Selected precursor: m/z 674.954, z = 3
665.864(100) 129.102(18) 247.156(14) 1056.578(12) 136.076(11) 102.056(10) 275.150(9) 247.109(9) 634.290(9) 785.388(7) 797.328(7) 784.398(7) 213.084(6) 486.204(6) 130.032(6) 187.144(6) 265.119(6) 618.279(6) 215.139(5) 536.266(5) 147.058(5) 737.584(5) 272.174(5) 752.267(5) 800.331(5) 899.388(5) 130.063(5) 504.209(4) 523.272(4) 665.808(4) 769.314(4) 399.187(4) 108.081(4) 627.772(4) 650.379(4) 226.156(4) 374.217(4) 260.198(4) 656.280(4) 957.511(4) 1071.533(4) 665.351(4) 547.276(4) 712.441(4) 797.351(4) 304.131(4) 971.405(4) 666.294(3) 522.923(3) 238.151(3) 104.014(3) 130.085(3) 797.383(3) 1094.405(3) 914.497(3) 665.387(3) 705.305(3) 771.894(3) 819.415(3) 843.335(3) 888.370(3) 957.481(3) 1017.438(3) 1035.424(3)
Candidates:
- NPDGDVNGPWC(pam)YTM(ox)NPR - low, 40%
- something else - low, 60%
Fragment ions:
imm Y 136.076
y5 634.290
y7++ 486.204
y2 272.174
b8 769.314
y6++ 399.187
y9++ 627.772
y10++ 656.280
y6 797.351
y7 971.405
b10-NH3 1035.424

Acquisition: Digested with trypsin. The spectra were recorded with HCD fragmentation.